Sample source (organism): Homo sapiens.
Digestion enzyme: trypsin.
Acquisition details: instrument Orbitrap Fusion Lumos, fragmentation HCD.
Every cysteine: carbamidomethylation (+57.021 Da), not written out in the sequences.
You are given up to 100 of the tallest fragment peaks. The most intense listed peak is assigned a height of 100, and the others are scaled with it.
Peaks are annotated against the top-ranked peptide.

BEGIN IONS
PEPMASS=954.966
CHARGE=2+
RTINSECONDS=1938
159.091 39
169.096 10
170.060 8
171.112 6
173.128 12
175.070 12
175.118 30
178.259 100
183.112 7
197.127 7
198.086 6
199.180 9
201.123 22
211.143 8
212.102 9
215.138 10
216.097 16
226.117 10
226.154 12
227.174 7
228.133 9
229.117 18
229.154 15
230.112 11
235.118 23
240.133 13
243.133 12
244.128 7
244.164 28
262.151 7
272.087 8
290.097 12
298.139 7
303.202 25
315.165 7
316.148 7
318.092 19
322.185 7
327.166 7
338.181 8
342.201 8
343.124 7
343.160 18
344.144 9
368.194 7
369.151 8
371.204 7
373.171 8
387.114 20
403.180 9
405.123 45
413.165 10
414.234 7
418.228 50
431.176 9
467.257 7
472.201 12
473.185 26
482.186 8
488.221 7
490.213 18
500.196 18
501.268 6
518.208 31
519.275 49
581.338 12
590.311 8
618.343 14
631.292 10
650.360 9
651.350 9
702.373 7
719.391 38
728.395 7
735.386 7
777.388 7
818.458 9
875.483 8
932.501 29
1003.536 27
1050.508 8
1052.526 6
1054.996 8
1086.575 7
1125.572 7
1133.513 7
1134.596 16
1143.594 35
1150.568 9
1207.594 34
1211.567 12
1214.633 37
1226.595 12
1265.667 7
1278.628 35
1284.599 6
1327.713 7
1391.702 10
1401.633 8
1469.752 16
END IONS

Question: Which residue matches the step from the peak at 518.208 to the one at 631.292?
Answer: Gap of 113.084 observed, consistent with residue mass 113.084 for leucine or isoleucine (L/I).

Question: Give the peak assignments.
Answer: 303.202 y3 +GVK; 418.228 y4 +N(deam); 519.275 y5 +T; 618.343 y6 +V; 719.391 y7 +T; 818.458 y8 +V; 875.483 y9 +G; 932.501 y10 +G; 1003.536 y11 +A; 1150.568 y12 +M(ox); 1207.594 y13 +G; 1278.628 y14 +A; 1391.702 y15 +L; 175.070 b2 +SS; 290.097 b3 +D; 405.123 b4 +D; 518.208 b5 +L; 631.292 b6 +L; 229.154 y2-NH3; 501.268 y5-H2O; 1086.575 y12-CH4SO; 1143.594 y13-CH4SO; 1214.633 y14-CH4SO; 1327.713 y15-CH4SO; 272.087 b3-H2O; 387.114 b4-H2O; 500.196 b5-H2O; 490.213 a5; 298.139 internal-VTN(deam)-H2O; 315.165 internal-GGVT; 316.148 internal-VTN(deam); 318.092 internal-SDD; 342.201 internal-DLL; 344.144 internal-DDL; 373.171 internal-VTN(deam)G; 431.176 internal-SDDL

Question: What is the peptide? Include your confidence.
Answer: SSDDLLAGM(ox)AGGVTVTN(deam)GVK
Confidence: 99%

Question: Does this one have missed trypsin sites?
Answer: None.

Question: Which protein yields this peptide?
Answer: Cytospin-A (SPECC1L, Q69YQ0), residues 54 to 73.